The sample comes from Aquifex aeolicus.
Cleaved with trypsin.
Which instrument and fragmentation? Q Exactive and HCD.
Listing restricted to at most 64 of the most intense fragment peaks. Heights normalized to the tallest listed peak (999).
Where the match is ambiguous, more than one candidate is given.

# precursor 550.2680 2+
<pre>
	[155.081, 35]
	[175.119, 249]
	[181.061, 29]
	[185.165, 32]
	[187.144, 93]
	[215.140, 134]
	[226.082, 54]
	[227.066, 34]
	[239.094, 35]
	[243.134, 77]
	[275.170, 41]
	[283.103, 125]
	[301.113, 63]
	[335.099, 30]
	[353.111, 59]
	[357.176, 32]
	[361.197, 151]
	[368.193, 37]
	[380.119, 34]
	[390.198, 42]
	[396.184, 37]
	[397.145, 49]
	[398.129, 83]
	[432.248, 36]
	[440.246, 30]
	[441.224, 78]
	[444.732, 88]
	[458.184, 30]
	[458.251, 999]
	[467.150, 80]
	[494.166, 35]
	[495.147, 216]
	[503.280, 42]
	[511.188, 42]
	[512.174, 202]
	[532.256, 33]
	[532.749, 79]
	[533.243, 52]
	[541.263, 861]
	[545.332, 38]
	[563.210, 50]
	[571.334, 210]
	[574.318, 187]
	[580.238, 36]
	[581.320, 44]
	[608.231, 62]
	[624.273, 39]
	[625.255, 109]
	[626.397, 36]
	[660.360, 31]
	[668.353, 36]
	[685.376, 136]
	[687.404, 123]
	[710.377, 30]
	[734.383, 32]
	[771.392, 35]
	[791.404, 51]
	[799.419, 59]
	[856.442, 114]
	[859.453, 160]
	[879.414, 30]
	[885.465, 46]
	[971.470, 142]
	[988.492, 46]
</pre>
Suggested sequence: ENGNNLPWR
Probability correct: 99%
Also possible: none
Modified residues: none
Calculated monoisotopic mass: 1098.5207 Da
Mass error: +0.7 ppm
Protein: Ribonucleoside-diphosphate reductase (ENJ61_04110, A0A7C5Q2U7)
Taxon: Aquifex aeolicus
Observed mass: 1098.521 Da
Annotated peaks: 458.251 y3; 541.263 parent-H2O++; 175.119 y1; 571.334 y4; 512.174 b5-NH3; 361.197 y2; 685.376 y5; 283.103 b3-H2O; 856.442 y7; 625.255 b6-NH3; 398.129 b4-NH3; 441.224 y3-NH3; 301.113 b3; 799.419 y6; 226.082 b2-H2O; 397.145 b4-H2O; 511.188 b5-H2O; 624.273 b6-H2O; 668.353 y5-NH3; 227.066 b2-NH3